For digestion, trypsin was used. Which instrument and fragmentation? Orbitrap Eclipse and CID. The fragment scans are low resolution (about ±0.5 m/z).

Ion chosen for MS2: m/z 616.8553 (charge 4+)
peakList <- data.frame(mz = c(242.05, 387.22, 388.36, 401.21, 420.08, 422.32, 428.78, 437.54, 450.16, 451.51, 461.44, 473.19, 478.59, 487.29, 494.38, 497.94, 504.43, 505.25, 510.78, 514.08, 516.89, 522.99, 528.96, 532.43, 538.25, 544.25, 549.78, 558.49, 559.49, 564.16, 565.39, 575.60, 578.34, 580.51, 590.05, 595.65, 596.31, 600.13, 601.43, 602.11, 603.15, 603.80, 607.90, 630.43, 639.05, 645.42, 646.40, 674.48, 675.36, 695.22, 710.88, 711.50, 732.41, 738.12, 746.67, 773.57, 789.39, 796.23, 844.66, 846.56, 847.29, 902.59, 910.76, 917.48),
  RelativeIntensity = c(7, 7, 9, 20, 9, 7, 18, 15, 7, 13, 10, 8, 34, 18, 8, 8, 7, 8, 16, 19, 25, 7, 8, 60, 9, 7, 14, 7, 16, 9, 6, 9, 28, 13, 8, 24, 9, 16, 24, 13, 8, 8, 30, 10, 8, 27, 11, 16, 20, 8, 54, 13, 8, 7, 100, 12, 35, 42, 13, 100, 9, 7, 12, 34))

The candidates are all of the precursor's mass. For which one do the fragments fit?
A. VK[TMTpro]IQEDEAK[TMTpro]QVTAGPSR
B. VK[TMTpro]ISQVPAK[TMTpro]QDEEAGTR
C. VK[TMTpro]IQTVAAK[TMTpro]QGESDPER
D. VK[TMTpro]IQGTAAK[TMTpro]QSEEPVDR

C, sequence VK[TMTpro]IQTVAAK[TMTpro]QGESDPER.

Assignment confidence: confident
Assigned peaks:
y3	401.21
y6	732.41
y7	789.39
y8	917.48
y9(2+)	675.36
y10(2+)	710.88
y11(2+)	746.67
y12(2+)	796.23
y13(2+)	846.56
y14(2+)	910.76
b2	532.43
b4	773.57
b4(2+)	387.22
b7(2+)	522.99
b8(2+)	558.49
a2	504.43